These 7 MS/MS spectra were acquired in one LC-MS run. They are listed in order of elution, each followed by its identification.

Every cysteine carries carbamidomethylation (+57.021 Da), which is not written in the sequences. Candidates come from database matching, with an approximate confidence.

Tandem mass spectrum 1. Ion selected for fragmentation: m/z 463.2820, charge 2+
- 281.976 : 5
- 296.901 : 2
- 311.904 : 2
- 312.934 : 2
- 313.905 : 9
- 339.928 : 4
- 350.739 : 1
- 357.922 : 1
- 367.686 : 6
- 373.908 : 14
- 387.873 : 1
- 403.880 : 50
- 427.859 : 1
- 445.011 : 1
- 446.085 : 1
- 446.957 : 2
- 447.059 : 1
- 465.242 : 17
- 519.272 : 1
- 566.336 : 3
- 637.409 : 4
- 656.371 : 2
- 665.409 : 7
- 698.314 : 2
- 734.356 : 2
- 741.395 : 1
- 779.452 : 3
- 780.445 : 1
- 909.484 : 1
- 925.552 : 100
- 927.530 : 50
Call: LRPAGAVNK
Match probability: 0.90
Not ruled out: none
Measured neutral mass: 924.549 Da
Peak identities:
| m/z | ion |
|---|---|
| 656.371 | y7+ |
| 566.336 | b6+ |
| 665.409 | b7+ +V |
| 779.452 | b8+ +N |
| 925.552 | prec+ |

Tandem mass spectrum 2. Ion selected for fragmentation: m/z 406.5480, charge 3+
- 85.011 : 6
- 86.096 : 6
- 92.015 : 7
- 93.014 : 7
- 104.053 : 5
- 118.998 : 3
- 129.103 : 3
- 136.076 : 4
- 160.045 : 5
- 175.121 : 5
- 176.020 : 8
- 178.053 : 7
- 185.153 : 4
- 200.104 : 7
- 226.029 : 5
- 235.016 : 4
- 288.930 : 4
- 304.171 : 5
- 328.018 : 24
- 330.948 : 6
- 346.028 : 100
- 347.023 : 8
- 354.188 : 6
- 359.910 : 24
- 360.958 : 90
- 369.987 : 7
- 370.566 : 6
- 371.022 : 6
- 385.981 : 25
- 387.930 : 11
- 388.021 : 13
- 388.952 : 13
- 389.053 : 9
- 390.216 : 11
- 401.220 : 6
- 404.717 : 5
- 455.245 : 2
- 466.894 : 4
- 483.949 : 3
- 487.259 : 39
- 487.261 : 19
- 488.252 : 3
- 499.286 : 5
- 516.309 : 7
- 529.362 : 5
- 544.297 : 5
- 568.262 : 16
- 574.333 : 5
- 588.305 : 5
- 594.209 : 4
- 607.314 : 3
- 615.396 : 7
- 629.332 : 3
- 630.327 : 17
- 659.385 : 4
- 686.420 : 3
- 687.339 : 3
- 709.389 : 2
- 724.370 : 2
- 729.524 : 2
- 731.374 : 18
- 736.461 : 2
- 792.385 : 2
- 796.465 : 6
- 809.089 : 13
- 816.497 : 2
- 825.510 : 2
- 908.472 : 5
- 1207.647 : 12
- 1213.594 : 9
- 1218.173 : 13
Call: KGAIEMTPGASR
Match probability: 0.90
Not ruled out: none
Measured neutral mass: 1216.622 Da
Peak identities:
| m/z | ion |
|---|---|
| 175.121 | y1+ +R |
| 487.261 | y5+ |
| 588.305 | y6+ +T |
| 499.286 | b5+ |
| 630.327 | b6+ +M |
| 731.374 | b7+ +T |
| 86.096 | immonium L/I |
| 104.053 | immonium M |

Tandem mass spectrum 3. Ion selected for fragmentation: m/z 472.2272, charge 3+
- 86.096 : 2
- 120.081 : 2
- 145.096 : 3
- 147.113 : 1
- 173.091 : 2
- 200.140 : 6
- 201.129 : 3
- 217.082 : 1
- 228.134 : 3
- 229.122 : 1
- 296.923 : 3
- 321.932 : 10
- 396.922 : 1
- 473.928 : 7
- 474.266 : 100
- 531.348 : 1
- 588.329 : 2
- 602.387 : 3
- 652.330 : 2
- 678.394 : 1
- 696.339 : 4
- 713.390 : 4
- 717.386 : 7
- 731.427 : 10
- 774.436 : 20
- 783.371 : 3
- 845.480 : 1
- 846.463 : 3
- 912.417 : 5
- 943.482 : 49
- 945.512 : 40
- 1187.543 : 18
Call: NIFQESPEHASR
Match probability: 0.90
Not ruled out: none
Measured neutral mass: 1413.660 Da
Peak identities:
| m/z | ion |
|---|---|
| 696.339 | y6+ |
| 783.371 | y7+ +S |
| 912.417 | y8+ +E |
| 1187.543 | y10+ +FQ |
| 228.134 | b2+ +NI |
| 200.140 | a2+ |
| 86.096 | immonium L/I |
| 120.081 | immonium F |

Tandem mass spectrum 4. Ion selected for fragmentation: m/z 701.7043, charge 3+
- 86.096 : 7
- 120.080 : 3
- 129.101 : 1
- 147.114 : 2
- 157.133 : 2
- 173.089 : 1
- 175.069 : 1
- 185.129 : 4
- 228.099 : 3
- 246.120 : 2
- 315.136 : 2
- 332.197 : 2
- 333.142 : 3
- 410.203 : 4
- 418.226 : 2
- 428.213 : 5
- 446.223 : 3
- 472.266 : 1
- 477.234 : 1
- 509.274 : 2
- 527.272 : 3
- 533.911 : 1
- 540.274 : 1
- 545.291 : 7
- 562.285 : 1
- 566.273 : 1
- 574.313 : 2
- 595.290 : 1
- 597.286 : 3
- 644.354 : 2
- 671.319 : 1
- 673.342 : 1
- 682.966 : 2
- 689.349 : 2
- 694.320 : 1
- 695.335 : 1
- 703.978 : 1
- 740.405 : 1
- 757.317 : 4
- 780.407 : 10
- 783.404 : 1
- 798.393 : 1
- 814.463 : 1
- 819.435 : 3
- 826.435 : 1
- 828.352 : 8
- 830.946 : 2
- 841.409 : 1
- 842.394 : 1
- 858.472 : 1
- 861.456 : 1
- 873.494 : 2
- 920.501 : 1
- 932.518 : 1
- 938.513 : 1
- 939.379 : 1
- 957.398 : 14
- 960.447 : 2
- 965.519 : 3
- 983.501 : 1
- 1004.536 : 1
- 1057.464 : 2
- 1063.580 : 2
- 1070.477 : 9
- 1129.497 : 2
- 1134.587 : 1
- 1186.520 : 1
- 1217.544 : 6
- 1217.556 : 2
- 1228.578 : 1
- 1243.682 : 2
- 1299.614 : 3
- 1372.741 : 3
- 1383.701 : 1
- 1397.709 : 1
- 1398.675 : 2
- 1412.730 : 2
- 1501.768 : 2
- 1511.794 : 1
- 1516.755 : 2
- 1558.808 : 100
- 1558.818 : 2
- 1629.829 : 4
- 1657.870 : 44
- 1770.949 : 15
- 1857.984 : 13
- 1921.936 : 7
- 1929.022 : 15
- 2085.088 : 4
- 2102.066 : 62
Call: SSASLVGEEGETLREQVAIK
Match probability: 0.90
Not ruled out: none
Measured neutral mass: 2102.091 Da
Peak identities:
| m/z | ion |
|---|---|
| 147.114 | y1+ +K |
| 1243.682 | y11+ |
| 1372.741 | y12+ +E |
| 1501.768 | y13+ +E |
| 1558.808 | y14+ +G |
| 1657.870 | y15+ +V |
| 1770.949 | y16+ +L |
| 1857.984 | y17+ +S |
| 1929.022 | y18+ +A |
| 175.069 | b2+ +SS |
| 333.142 | b4+ +AS |
| 446.223 | b5+ +L |
| 545.291 | b6+ +V |
| 129.101 | y1-H2O+ |
| 920.501 | y17-H2O++ |
| 228.099 | b3-H2O+ |
| 428.213 | b5-H2O+ |
| 842.394 | b9-H2O+ |
| 1129.497 | b12-H2O+ |
| 1398.675 | b14-H2O+ |
| 418.226 | a5+ |
| 157.133 | AI-CO internal |
| 185.129 | AI internal |
| 86.096 | immonium L/I |

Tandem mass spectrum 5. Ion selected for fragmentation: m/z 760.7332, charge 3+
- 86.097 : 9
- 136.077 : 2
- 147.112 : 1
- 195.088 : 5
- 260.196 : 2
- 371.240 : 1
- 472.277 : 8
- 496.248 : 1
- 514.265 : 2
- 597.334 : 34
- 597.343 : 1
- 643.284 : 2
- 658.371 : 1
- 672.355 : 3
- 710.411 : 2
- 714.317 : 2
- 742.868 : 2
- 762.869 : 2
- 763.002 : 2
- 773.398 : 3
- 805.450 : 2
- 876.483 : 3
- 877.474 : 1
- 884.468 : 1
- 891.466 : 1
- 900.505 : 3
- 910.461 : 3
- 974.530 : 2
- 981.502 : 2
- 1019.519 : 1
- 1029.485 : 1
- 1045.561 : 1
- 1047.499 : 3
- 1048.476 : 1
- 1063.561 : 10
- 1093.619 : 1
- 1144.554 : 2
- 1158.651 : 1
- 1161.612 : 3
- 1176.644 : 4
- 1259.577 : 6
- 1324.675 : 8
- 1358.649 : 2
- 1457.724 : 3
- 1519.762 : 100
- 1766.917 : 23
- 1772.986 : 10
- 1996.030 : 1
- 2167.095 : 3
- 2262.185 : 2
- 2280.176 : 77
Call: LGGGTQPLVVVDYAHTPDALEK
Match probability: 0.99
Not ruled out: none
Measured neutral mass: 2279.178 Da
Peak identities:
| m/z | ion |
|---|---|
| 147.112 | y1+ +K |
| 672.355 | y6+ |
| 773.398 | y7+ +T |
| 910.461 | y8+ +H |
| 981.502 | y9+ +A |
| 1144.554 | y10+ +Y |
| 1259.577 | y11+ +D |
| 1358.649 | y12+ +V |
| 1457.724 | y13+ +V |
| 1766.917 | y16+ +PLV |
| 1996.030 | y18+ +TQ |
| 2167.095 | y21+ +GGG |
| 514.265 | b6+ |
| 496.248 | b6-H2O+ |
| 805.450 | b9-H2O+ |
| 2280.176 | prec+ |
| 86.097 | immonium L/I |
| 136.077 | immonium Y |

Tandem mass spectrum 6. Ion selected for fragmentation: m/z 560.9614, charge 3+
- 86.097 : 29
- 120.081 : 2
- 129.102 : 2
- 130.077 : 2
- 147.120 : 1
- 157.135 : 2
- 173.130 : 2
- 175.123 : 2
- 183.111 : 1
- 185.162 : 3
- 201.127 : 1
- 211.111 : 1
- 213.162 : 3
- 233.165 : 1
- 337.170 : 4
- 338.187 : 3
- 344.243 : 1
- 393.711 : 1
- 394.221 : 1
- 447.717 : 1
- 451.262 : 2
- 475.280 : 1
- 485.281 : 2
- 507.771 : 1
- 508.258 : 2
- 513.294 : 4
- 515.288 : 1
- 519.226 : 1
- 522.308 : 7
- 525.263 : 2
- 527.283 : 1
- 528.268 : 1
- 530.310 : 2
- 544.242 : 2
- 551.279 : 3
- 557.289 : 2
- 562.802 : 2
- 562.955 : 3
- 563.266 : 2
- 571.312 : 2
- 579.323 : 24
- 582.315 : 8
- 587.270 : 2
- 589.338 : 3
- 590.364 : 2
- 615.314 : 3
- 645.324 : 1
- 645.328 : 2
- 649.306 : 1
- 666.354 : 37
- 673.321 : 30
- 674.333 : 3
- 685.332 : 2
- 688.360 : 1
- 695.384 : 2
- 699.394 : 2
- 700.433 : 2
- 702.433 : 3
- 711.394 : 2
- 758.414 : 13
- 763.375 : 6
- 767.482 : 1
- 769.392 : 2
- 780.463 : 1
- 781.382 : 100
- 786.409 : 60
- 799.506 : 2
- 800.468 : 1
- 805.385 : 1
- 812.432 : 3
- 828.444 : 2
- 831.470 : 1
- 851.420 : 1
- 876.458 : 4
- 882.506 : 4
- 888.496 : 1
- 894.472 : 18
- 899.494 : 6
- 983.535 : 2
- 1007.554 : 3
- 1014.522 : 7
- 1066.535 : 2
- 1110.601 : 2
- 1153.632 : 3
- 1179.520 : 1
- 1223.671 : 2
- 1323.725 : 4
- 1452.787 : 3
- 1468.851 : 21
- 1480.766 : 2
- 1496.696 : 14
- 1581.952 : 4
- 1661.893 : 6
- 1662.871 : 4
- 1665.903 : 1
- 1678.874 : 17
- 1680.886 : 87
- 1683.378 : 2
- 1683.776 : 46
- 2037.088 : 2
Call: RLGWCLLDSGALYR picked at isotope +1
Match probability: 0.90
Not ruled out: none
Measured neutral mass: 1679.862 Da (M+1 peak)
Peak identities:
| m/z | ion |
|---|---|
| 338.187 | y2+ +YR |
| 451.262 | y3+ +L |
| 522.308 | y4+ +A |
| 579.323 | y5+ +G |
| 666.354 | y6+ +S |
| 781.382 | y7+ +D |
| 894.472 | y8+ +L |
| 1007.554 | y9+ +L |
| 513.294 | b4+ |
| 673.321 | b5+ +C |
| 337.170 | b5++ |
| 786.409 | b6+ +L |
| 393.711 | b6++ |
| 899.494 | b7+ +L |
| 1014.522 | b8+ +D |
| 507.771 | b8++ |
| 551.279 | b9++ +S |
| 615.314 | b11++ +GA |
| 763.375 | y7-H2O+ |
| 876.458 | y8-H2O+ |
| 769.392 | b6-NH3+ |
| 645.328 | a5+ |
| 758.414 | a6+ |
| 86.097 | immonium L/I |

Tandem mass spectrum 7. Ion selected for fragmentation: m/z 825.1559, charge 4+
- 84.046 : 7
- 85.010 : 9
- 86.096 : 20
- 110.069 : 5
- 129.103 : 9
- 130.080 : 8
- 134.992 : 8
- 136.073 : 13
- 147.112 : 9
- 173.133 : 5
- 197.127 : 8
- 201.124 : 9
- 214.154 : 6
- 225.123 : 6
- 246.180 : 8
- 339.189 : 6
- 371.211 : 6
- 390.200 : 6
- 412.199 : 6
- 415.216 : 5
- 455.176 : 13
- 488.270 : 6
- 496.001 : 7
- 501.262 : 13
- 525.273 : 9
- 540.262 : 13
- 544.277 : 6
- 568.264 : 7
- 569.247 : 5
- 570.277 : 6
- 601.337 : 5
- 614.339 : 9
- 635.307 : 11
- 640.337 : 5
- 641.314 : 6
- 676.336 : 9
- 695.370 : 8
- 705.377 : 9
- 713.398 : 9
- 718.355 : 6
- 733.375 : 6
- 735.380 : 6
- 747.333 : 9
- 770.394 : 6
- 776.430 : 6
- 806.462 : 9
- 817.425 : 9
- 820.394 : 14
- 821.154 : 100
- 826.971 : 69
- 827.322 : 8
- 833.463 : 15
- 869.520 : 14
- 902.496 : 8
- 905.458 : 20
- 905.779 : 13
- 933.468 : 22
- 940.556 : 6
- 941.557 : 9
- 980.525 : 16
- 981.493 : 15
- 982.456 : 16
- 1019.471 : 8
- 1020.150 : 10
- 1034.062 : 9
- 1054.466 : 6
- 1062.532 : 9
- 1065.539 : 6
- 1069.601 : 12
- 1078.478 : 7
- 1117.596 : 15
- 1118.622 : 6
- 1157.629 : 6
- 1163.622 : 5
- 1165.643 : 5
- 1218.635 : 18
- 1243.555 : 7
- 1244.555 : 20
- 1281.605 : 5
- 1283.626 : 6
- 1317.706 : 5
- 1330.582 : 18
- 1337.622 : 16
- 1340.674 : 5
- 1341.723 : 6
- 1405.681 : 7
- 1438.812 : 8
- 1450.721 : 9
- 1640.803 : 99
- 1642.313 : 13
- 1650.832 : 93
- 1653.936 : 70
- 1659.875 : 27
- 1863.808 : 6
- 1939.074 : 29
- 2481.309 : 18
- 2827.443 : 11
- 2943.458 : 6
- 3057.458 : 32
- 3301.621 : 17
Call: QLDDIQERFDSYQNEVVTHFNSTATLVK
Match probability: 0.90
Not ruled out: none
Measured neutral mass: 3296.594 Da
Peak identities:
| m/z | ion |
|---|---|
| 147.112 | y1+ +K |
| 246.180 | y2+ +V |
| 833.463 | y8+ |
| 980.525 | y9+ +F |
| 1117.596 | y10+ +H |
| 1218.635 | y11+ +T |
| 1317.706 | y12+ +V |
| 1659.875 | y15+ +NEV |
| 718.355 | y19+++ |
| 1019.471 | y26+++ |
| 129.103 | y1-H2O+ |
| 225.123 | b2-NH3+ |
| 455.176 | b4-NH3+ |
| 568.264 | b5-NH3+ |
| 1243.555 | b10-NH3+ |
| 1330.582 | b11-NH3+ |
| 747.333 | b12-NH3++ |
| 1863.808 | b15-H2O+ |
| 982.456 | b16-NH3++ |
| 1281.605 | b21-NH3++ |
| 214.154 | a2+ |
| 86.096 | immonium L/I |
| 110.069 | immonium H |
| 136.073 | immonium Y |

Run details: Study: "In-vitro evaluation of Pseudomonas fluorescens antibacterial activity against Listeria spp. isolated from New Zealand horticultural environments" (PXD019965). Organism of origin: Pseudomonas fluorescens. Pseudomonas fluorescens isolates from an apple packhouse that inhibit Listeria on solid media were profiled by whole-cell lysate proteomics to compare secretion system proteins, especially the type VI secretion system, among strains. Four strains were analysed. Sample details: material: cells; medium: BHI broth; time: 24 h growth; extract: whole-cell lysate, tryptic digest. Digestion: trypsin. The mass spectrometer used for acquisition was TripleTOF 6600.